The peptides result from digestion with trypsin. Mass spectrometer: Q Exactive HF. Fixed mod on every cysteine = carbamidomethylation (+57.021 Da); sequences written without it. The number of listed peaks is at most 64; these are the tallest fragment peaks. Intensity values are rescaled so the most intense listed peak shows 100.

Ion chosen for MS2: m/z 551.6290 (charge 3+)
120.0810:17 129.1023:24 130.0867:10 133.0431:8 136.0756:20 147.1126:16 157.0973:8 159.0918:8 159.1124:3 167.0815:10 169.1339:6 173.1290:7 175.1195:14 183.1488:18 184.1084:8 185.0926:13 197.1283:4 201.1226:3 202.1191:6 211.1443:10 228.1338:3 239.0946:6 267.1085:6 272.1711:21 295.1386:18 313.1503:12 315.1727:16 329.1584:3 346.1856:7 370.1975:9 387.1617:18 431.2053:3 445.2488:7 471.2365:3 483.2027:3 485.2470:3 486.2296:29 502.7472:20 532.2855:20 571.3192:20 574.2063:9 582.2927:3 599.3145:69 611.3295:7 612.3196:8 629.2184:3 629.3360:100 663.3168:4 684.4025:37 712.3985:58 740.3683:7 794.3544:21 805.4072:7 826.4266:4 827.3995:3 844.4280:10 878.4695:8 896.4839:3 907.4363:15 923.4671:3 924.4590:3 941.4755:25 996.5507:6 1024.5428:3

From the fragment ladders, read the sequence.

Precursor at m/z 551.6290 and 3+, hence neutral mass 1651.865 Da.

With water plus a proton (19.018) as the starting point, the y ladder from the C-terminus reads:
y1 175.1195: +156.1017 = R
y3 346.1856: +171.0661 = tentatively G + N, order unknown
y4 445.2488: +99.0632 = V
y5 532.2855: +87.0367 = S
y6 629.3360: +97.0505 = P
y8 844.4280: +215.0920 = tentatively N + T, or Q + S, order unknown
y9 941.4755: +97.0475 = P
From the last y ion to the whole peptide (MH+): 711.40 = a gap, left open

b ladder, starting at 1.007 for a proton, read from the N-terminus:
b(n) 387.1617: +386.1544 = a gap, left open
b(n) 486.2296: +99.0679 = V
b(n) 599.3145: +113.0849 = L/I
b(n) 712.3985: +113.0840 = L/I
b(n) 896.4839: +184.0854 = tentatively P + S, order unknown
b(n) 1024.5428: +128.0589 = Q

Across the two ladders, b 896.4839 to the complement of y 844.4280: 87.03 = S

These steps get as far as {386.1544}VLLPSQPSV{171.0661}R, leaving the gaps open. Read L as L or I.

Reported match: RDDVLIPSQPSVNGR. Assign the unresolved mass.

386.1544 = RDD (calculated 386.155)
171.0661 = NG (calculated 171.064)
Calculated mass 1651.864 Da; observed 1651.865 Da.

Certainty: 0.99
Fragment assignments:
157.0973	internal-PS-CO
167.0815	internal-PS-H2O
175.1195	y1
183.1488	internal-IP-CO
185.0926	internal-PS
211.1443	internal-IP
295.1386	internal-PSQ-H2O
313.1503	internal-PSQ
315.1727	y6++
329.1584	y3-NH3
346.1856	y3
370.1975	y7-H2O++
387.1617	b3
445.2488	y4
486.2296	b4
532.2855	y5
571.3192	a5
582.2927	b5-NH3
599.3145	b5
611.3295	y6-H2O
629.3360	y6
684.4025	a6
712.3985	b6
740.3683	y7-NH3
826.4266	y8-H2O
827.3995	y8-NH3
844.4280	y8
878.4695	b8-H2O
896.4839	b8
923.4671	y9-H2O
924.4590	y9-NH3
941.4755	y9
996.5507	a9
1024.5428	b9